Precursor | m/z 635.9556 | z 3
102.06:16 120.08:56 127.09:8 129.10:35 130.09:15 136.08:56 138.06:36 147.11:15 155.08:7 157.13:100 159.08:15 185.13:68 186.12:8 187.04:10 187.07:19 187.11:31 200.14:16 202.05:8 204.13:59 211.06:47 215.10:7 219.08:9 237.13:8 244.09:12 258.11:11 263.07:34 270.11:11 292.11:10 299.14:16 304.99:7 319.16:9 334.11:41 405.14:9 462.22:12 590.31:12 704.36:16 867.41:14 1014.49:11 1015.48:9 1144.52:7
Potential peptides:
- LAM[+15.9949]DAASSEFYNKE[+14.0157]DGK [85%]
- none of these [15%]
Modified residues: oxidation on M3 and methylation on E14 | Monoisotopic mass: 1904.8462 Da | Error: -0.6 ppm | Backbone bonds with an ion: 9 of 16 | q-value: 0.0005 | Source protein: Enolase (eno, P37869) | Position in protein: 239-255 | Taxon: Bacillus subtilis | Measured neutral mass: 1904.845 Da | Order not shown by the fragments: L1-A2, M3-E9
Labelled peaks:
102.06 16 immonium E
120.08 56 immonium F
127.09 8 unknown
129.10 35 y1-H2O
130.09 15 y1-NH3
136.08 56 immonium Y
138.06 36 unknown
147.11 15 y1
155.08 7 unknown
157.13 100 a2
159.08 15 AS internal
185.13 68 b2
186.12 8 y2-H2O
187.04 10 unknown
187.07 19 DA internal
187.11 31 y2-NH3
200.14 16 unknown
202.05 8 unknown
204.13 59 y2
211.06 47 unknown
215.10 7 unknown
219.08 9 AM[+15.9949] internal
237.13 8 unknown
244.09 12 unknown
258.11 11 DAA internal
263.07 34 M[+15.9949]D internal
270.11 11 unknown
292.11 10 unknown
299.14 16 unknown
304.99 7 unknown
319.16 9 y3
334.11 41 AM[+15.9949]D internal
405.14 9 AM[+15.9949]DA internal
462.22 12 y4
590.31 12 y5
704.36 16 y6
867.41 14 y7
1014.49 11 y8
1015.48 9 unknown
1144.52 7 unknown

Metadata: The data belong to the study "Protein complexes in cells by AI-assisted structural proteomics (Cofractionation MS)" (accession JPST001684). The sample is from Bacillus subtilis subsp. subtilis str. 168. Recorded for this sample: strain: 168. The protease used was trypsin. MS instrument: Q Exactive.